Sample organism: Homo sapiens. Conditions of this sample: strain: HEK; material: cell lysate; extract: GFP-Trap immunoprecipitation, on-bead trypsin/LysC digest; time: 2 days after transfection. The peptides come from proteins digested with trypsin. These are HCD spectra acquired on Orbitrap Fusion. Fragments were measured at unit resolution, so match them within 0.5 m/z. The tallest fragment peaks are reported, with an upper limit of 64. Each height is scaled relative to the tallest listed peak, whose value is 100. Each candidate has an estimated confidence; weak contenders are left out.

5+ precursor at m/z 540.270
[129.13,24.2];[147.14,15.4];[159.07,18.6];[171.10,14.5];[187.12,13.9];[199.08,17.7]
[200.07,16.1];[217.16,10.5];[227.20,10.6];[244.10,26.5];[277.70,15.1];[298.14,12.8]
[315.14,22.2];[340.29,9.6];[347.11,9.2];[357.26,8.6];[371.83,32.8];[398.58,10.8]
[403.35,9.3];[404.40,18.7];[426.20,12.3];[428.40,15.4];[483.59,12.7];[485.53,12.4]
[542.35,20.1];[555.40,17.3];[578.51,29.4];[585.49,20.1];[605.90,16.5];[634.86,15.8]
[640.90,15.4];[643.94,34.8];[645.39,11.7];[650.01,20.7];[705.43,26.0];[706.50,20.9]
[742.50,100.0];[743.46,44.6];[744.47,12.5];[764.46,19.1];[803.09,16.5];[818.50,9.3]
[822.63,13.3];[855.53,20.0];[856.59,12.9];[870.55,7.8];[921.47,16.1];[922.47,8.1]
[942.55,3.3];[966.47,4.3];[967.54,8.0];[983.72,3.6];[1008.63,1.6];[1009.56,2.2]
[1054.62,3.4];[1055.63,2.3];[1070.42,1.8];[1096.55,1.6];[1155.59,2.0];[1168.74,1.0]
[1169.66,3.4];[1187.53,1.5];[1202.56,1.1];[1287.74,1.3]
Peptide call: TPEEMKHSQSMIEDAQLPLEQKK [99%]
Chemical formula: C114H189N31O40S2 | Calculated monoisotopic mass: 2696.3150 Da | Share of listed intensity explained: 52% | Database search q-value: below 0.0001 | Source protein: Ras GTPase-activating-like protein IQGAP2 (IQGAP2, Q13576) | Protein positions: 1349-1371 | Organism: Homo sapiens
Fragment matches:
147.14	y1+
403.35	y3+
645.39	y5+
742.50	y6+
371.83	y6++
855.53	y7+
428.40	y7++
983.72	y8+
1054.62	y9+
1169.66	y10+
585.49	y10++
650.01	y11++
199.08	b2+
1155.59	b10+
578.51	b10++
643.94	b11++
822.63	b14++
129.13	y1-H2O+
966.47	y8-NH3+
640.90	y11-H2O++
870.55	y15-H2O++
634.86	b11-H2O++
171.10	a2+
743.46	y6+ M+1
856.59	y7+ M+1